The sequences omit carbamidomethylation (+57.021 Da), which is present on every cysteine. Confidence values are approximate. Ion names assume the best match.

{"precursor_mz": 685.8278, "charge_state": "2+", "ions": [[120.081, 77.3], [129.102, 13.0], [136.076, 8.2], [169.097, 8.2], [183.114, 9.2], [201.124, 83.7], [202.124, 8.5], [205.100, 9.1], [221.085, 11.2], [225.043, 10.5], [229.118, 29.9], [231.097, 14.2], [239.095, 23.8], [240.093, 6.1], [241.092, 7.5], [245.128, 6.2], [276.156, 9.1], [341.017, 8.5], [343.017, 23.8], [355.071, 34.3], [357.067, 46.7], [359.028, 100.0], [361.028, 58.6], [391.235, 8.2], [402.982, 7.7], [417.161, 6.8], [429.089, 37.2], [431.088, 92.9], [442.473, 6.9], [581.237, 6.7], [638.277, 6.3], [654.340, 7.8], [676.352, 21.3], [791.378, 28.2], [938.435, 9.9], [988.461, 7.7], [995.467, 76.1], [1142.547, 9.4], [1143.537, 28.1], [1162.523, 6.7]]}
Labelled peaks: 276.156 -> y2 +EK; 676.352 -> y6; 791.378 -> y7 +D; 995.467 -> y9 +GF; 1142.547 -> y10 +F; 229.118 -> b2 +EV; 129.102 -> y1-H2O; 201.124 -> a2; 417.161 -> int(DTEA); 120.081 -> Imm-F
Call: EVFGFDTEAVEK 0.99
Molecular formula: C62H91N13O22 | Intensity explained: 36% | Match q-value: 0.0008 | Observed mass: 1369.641 Da

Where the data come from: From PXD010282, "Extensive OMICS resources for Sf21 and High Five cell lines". The study covers Spodoptera frugiperda and Trichoplusia ni. Recorded for this sample: strain: High Five; material: cells; extract: tryptic peptides, high pH reversed-phase prefractionated; method: MaxQuant Andromeda peak list, HCD FTMS. The peptides result from digestion with trypsin. Peaks come from MaxQuant's processed lists, in which most multiply charged fragments are given as 1+.